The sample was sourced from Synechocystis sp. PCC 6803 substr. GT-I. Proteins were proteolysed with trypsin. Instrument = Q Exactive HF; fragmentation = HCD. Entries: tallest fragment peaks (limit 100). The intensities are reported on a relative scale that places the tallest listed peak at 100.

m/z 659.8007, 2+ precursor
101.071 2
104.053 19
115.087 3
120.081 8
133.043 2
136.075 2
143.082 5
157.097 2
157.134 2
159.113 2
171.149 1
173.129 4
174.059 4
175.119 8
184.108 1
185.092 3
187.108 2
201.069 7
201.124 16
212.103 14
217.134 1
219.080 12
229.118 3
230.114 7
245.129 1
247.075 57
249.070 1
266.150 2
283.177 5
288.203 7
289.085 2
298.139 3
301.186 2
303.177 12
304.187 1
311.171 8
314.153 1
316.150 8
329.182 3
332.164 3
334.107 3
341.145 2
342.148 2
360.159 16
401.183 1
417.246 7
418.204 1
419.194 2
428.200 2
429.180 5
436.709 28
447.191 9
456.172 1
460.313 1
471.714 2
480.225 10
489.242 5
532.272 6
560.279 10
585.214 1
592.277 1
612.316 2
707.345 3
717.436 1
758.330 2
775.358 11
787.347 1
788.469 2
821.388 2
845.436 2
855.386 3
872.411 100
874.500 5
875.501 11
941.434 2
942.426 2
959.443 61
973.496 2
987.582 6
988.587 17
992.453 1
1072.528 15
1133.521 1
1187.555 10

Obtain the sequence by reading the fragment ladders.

The uncharged mass of the precursor at m/z 659.8007 (2+) is 1317.587 Da.

Series: y; read from: C-terminus; start: water plus a proton (19.018):
y1 175.119: +156.101 = R
y2 288.203: +113.084 = L/I
y3 417.246: +129.043 = E
y4 532.272: +115.026 = D
y6 775.358: +243.086 = a mass that would fit D + Q, or E + N, or G + W
y7 872.411: +97.053 = P
y8 959.443: +87.032 = S
y9 1072.528: +113.085 = L/I
y10 1187.555: +115.027 = D
Mass difference, last y ion to MH+: 131.04 = M

b ladder, read from the N-terminal end, beginning with a proton (1.007):
b2 247.075: +246.068 = a mass that would fit D + M
b3 360.159: +113.084 = L/I
b4 447.191: +87.032 = S

So far the sequence reads MDLSP[gap 243.086]DELR, with masses in place of the unread parts. I and L are not distinguished.

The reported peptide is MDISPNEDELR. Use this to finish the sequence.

Gap 243.086 -> NE (243.086)
Whole peptide: calculated 1317.587 Da, measured 1317.587.

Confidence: very strong
Matched peaks:
imm. M: 104.053
internal SP-CO: 157.097
internal IS-CO: 173.129
y1: 175.119
internal PN-CO: 184.108
internal SP: 185.092
internal IS: 201.124
internal PN: 212.103
a2: 219.080
internal DI: 229.118
b2: 247.075
y2: 288.203
internal DIS-H2O: 298.139
internal DIS: 316.150
a3: 332.164
internal PNE: 341.145
b3-H2O: 342.148
b3: 360.159
y3: 417.246
a4: 419.194
y7-NH3++: 428.200
b4-H2O: 429.180
y7++: 436.709
b4: 447.191
internal PNED: 456.172
y8-NH3++: 471.714
y8++: 480.225
y4: 532.272
internal PNEDE: 585.214
y6-NH3: 758.330
y6: 775.358
y7-NH3: 855.386
y7: 872.411
y8-H2O: 941.434
y8: 959.443
y9: 1072.528
y10: 1187.555
Further peaks fit a co-eluting peptide: AASVISANAATIVK, 2+, precursor 658.38. Ions: b2 143.082, b3 230.114, b4 329.182, y4 460.313, y9 874.500, y10 987.582